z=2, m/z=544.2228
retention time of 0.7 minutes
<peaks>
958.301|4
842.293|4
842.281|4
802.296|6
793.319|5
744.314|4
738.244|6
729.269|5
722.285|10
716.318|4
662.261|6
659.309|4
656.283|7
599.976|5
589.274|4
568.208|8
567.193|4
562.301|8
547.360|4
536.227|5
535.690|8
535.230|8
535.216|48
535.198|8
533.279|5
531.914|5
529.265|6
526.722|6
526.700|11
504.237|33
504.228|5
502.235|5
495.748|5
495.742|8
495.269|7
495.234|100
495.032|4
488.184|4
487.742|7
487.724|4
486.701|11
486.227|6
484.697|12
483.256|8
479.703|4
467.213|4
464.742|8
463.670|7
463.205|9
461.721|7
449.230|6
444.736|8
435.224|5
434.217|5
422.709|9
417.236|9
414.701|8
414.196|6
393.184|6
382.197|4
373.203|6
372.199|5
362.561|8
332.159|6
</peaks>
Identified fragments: 434.217 [y4] | 802.296 [y7 +NS[Phospho]S] | 479.703 [y8 2+ +R] | 567.193 [b4] | 842.281 [b7 +SGM] | 504.228 [y5-NH3] | 744.314 [b7-H3PO4] | 372.199 [a3] | 495.234 [precursor-H3PO4 2+] | 535.216 [precursor-H2O 2+]
ID: ERNS[Phospho]SGMAR
Estimated probability: 0.80
Could also be: ERNSS[Phospho]GMAR 0.20
Source protein: Protein DEK (DEK, P35659); Protein's organism: Homo sapiens

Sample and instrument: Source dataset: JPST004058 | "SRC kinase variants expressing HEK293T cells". Sample from Homo sapiens. Protein digestion was performed with trypsin.